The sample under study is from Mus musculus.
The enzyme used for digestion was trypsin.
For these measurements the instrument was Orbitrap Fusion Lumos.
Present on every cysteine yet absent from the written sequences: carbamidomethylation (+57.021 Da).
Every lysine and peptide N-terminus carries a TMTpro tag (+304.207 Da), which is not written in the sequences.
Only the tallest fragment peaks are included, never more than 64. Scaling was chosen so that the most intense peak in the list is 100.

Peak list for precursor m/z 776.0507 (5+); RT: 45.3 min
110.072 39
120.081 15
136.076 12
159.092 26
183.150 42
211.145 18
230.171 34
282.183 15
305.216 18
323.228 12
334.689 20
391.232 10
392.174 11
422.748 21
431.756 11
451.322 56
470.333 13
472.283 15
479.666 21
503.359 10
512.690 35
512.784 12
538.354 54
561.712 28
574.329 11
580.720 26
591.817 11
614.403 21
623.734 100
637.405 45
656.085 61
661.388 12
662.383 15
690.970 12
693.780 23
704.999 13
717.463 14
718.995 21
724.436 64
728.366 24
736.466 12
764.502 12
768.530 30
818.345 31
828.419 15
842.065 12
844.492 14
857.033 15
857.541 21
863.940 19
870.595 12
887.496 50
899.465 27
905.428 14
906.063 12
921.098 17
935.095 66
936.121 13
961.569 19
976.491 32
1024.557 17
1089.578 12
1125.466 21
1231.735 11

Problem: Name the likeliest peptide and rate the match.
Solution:
1) KKGPLVFGEPIAASLGTDGTHYWSK [99%]

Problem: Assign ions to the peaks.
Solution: y(1) 451.322, y(2) 538.354, y(3) 724.436, y(4) 887.496, y(5) 1024.557, y(5)^2 512.784, y(7)^2 591.817, y(10)^2 728.366, y(12)^2 828.419, y(13)^2 863.940, y(14)^2 899.465, b(5)^2 718.995, b(5)^3 479.666, b(6)^2 768.530, b(6)^3 512.690, b(7)^2 842.065, b(7)^3 561.712, b(8)^3 580.720, b(9)^2 935.095, b(9)^3 623.734, b(10)^3 656.085, b(11)^3 693.780, b(12)^3 717.463, int(PL-CO) 183.150, int(PL) 211.145, int(PIA) 282.183, immonium H 110.072, immonium F 120.081, immonium Y 136.076, immonium W 159.092, cleaved tag 305.216

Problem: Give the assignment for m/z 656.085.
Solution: Assignment for m/z 656.085: b(10)^3, i.e. the first 10 residues (KKGPLVFGEP), charge 3+.

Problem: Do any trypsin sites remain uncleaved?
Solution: Missed cleavages: 2; C-terminal to K1 and K2.

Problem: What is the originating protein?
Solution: Dihydropyrimidinase-related protein 1 (Crmp1, P97427), residues 269 to 293.